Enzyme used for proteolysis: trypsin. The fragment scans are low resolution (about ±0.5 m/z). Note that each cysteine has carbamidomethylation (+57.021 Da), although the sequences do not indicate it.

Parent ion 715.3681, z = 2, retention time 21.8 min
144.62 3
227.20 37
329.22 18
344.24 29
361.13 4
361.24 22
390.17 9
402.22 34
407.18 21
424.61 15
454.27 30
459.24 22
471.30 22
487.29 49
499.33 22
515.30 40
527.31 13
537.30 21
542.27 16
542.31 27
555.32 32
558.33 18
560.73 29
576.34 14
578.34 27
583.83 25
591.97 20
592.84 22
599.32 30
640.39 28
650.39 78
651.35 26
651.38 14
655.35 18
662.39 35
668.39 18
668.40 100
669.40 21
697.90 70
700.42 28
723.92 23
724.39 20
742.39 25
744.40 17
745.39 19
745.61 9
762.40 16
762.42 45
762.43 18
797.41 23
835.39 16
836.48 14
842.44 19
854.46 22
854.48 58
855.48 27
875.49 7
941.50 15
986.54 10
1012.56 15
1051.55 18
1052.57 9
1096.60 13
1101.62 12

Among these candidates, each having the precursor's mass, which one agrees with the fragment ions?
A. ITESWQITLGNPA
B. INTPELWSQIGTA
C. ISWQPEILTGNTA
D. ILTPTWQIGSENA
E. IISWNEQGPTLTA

Result: B, INTPELWSQIGTA.

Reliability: firm
Fragment ions: 668.40 is b6; 650.39 is b6-H2O; 854.48 is b7; 762.42 is y7; 555.32 is b5; 855.48 is b7 isotope; 471.30 is y5-H2O; 361.24 is y4; 537.30 is b5-H2O; 669.40 is b6 isotope; 745.39 is y7-NH3; 329.22 is b3; 558.33 is y6-H2O; 1051.55 is b9-H2O; 744.40 is y7-H2O; 941.50 is b8; 576.34 is y6; 527.31 is a5; 1101.62 is y10; 986.54 is y9-H2O; 875.49 is y8